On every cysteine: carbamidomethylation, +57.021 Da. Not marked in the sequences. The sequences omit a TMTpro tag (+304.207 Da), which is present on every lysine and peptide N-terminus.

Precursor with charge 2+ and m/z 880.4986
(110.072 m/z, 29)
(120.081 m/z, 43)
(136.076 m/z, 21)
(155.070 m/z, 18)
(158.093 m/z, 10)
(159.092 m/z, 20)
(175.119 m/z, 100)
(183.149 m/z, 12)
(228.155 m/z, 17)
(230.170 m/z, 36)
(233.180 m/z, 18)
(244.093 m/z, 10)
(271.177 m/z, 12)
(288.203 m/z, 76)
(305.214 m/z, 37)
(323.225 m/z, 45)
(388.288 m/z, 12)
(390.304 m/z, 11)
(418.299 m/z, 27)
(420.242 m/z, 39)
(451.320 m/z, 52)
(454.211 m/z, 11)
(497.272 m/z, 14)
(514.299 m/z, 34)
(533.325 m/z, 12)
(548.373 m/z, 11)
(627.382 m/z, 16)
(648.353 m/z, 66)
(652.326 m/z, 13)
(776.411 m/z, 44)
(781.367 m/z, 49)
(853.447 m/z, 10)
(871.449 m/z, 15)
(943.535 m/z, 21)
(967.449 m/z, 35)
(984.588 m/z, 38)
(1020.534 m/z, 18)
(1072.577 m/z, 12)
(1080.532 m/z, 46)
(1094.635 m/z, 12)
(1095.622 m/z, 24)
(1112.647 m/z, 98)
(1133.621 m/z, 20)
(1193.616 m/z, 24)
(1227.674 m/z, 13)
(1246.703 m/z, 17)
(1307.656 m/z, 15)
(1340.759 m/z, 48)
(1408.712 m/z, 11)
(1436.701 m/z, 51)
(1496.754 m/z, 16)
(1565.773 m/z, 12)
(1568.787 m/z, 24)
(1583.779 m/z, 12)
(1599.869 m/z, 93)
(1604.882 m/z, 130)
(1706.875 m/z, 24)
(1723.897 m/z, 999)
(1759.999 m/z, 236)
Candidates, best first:
* DLDQPFLLPIER, probability 95%
* DLDQPFLLPEIR, probability 5%
The peaks leave doubt about the order of one residue pair.
Modified residues: only the fixed ones | Formula: C75[13C]7H131N17[15N]2O23 | Explained intensity: 31%
Ion assignments for the leading candidate: {"175.119": "y1", "514.299": "y4", "627.382": "y5", "984.588": "y8", "1112.647": "y9", "1227.674": "y10", "1340.759": "y11", "420.242": "b1", "533.325": "b2", "648.353": "b3", "776.411": "b4", "1020.534": "b6", "1133.621": "b7", "1246.703": "b8", "158.093": "y1-NH3", "497.272": "y4-NH3", "1094.635": "y9-H2O", "1095.622": "y9-NH3", "1759.999": "parent", "120.081": "imm F", "305.214": "whole tag"}

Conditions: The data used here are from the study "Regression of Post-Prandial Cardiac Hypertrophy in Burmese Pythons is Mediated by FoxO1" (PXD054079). Taxonomy: Python bivittatus. Proteins were subjected to digestion with trypsin. The measurements were made on Q Exactive HF-X. Multiply charged fragments may be listed at their singly charged m/z, since the data were charge-deconvoluted.